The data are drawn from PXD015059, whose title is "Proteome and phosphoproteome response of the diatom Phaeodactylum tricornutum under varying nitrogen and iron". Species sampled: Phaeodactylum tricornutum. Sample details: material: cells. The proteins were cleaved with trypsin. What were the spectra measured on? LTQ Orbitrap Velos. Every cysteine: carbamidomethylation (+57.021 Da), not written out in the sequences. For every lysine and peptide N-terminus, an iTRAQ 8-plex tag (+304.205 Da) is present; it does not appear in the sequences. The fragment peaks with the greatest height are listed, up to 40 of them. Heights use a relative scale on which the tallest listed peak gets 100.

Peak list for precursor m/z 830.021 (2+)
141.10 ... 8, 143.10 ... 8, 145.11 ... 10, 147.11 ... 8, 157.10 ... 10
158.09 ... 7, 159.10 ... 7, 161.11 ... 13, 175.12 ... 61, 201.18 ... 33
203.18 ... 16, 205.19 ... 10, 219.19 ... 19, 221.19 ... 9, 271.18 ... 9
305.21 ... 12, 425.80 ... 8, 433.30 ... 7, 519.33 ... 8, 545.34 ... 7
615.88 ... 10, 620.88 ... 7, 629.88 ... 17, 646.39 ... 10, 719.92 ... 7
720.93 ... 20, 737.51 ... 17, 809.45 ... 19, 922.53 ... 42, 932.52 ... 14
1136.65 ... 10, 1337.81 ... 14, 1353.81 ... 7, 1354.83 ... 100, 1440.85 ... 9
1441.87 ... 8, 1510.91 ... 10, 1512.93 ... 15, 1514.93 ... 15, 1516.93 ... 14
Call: KLYTGSILR 99%
Molecular formula: C62[13C]14H131N19[15N]2O19 | Monoisotopic mass: 1658.0340 Da | Bond coverage: 6 of 8 | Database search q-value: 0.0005 | From protein: Heat shock protein 90 (PTTT1_LOCUS36965, A0A8J9SS28) | Protein positions: 597-605 | Precursor neutral mass: 1658.027 Da | Residues the ladder does not order: G5-S6
Interpreted peaks: b7-NH3 at 1354.83; y1 at 175.12; y8 at 922.53; y7 at 809.45; b6++ at 629.88; b1 at 737.51; y6 at 646.39; y2-NH3 at 271.18; y1-NH3 at 158.09; y5 at 545.34; b6-H2O++ at 620.88